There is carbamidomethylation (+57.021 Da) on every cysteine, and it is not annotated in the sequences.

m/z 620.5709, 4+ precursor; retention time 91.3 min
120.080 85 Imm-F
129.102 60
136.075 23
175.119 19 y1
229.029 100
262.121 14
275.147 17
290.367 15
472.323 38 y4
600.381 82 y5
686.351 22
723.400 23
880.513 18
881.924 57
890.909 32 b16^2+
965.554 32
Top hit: KEQLM(ox)ASDDFGRDLASVQALLR
Certainty: 0.60
Close rivals: something unlisted (confidence 0.40)
Precursor neutral mass: 2478.254 Da

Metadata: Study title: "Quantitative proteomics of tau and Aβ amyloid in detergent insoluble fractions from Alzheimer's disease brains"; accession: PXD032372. The sample analysed here came from Homo sapiens. The sample: material: frontal cortex; clinical group: Alzheimer's disease. The proteins had been digested by Lys-N. Instrument used: Orbitrap Eclipse. Fragmentation used: HCD.